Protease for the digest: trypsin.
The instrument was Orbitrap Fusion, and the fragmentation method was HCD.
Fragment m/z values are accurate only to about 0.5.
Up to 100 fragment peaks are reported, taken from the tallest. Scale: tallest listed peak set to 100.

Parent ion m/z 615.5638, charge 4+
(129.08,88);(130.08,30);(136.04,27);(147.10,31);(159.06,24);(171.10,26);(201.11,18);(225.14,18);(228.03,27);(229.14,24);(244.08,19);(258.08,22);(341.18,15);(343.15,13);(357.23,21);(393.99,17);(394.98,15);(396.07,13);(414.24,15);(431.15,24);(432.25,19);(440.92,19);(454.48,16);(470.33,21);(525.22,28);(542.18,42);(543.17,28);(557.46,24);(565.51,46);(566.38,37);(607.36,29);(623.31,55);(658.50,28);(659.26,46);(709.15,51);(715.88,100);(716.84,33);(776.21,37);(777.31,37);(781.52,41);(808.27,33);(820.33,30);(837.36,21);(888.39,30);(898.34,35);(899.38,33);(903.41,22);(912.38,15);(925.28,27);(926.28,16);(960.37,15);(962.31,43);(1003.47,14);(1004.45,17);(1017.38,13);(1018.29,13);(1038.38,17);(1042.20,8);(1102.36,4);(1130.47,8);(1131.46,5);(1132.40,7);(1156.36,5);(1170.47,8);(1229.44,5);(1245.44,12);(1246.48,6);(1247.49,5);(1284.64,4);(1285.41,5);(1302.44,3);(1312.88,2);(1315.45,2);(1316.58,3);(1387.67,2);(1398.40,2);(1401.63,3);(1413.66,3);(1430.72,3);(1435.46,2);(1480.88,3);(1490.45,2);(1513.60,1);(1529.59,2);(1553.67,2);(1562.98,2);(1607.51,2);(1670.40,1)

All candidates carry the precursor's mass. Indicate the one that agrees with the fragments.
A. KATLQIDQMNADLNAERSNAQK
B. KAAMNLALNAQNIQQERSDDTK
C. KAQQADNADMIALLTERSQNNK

Answer: A

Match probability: 99%
Labelled peaks:
- y1, 147.10
- y8, 903.41
- y9, 1017.38
- y11, 1245.44
- y11++, 623.31
- y12, 1316.58
- y12++, 659.26
- y13, 1430.72
- y13++, 715.88
- y14++, 781.52
- b4, 414.24
- b5, 542.18
- b8, 898.34
- y1-H2O, 129.08
- y2-NH3, 258.08
- y13-NH3, 1413.66
- b5-NH3, 525.22
- y11 13C, 1246.48